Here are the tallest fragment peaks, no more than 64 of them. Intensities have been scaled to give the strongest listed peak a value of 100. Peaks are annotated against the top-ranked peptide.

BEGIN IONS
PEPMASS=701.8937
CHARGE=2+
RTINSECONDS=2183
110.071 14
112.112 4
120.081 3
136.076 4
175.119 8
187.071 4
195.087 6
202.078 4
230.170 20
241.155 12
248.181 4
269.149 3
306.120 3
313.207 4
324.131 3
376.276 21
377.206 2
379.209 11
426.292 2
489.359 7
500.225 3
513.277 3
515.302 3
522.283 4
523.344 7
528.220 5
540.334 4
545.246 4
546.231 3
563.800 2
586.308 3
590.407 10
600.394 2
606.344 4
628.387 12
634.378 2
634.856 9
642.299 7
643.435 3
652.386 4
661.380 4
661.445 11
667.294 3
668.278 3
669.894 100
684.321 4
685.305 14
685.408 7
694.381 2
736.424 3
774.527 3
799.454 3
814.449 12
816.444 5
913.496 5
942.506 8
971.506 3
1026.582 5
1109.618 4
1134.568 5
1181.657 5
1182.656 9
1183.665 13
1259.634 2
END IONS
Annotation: 376.28 = y1 | 523.34 = y2 | 652.39 = y3 | 799.45 = y4 | 913.50 = y5 | 1026.58 = y6 | 377.21 = b1 | 634.38 = y3-H2O | 426.29 = b2-CH4SO | 540.33 = b3-CH4SO | 816.44 = b5-CH4SO | 669.89 = precursor-CH4SO++ | 120.08 = imm F | 230.17 = intact tag
Best match: [TMT6plex]-M[Oxidation]LNFEFK[TMT6plex] (probable)
Chemical formula: C60[13C]8H105N11[15N]2O16S; Calculated mass: 1401.7732 Da; Precursor mass error: -0.3 ppm; Matched intensity: 39%; Bond coverage: 6 of 6; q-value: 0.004; Observed mass: 1401.773 Da; Residues the ladder does not order: none

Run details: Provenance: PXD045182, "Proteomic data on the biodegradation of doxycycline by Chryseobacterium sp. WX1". Material from Chryseobacterium sp. P567 was analysed. Sample details: strain: WX1; material: cells; time: 24 h; medium: doxycycline degradation medium. The peptides come from proteins digested with trypsin. Spectra from Orbitrap Exploris 480, fragmentation method HCD.